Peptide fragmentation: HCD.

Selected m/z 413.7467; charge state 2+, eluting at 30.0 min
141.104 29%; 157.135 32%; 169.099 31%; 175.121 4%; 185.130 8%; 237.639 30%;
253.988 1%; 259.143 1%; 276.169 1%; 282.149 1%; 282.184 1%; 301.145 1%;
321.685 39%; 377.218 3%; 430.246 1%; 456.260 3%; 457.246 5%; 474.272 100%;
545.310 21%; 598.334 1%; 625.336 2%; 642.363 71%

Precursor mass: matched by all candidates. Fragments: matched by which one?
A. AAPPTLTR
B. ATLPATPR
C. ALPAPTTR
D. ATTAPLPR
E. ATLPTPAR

ALPAPTTR, choice C. Ion matches (b and y): 2 for A, 1 for B, 10 for C, 1 for D and 1 for E.

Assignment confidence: secure, 99%
Fragment annotation: y1 at 175.121 | y2 at 276.169 | y3 at 377.218 | y4 at 474.272 | y4²⁺ at 237.639 | y5 at 545.310 | y6 at 642.363 | y6²⁺ at 321.685 | b2 at 185.130 | b3 at 282.184 | y2-NH3 at 259.143 | y4-H2O at 456.260 | y4-NH3 at 457.246 | y6-NH3 at 625.336 | a2 at 157.135 | PA-CO internal at 141.104 | PA internal at 169.099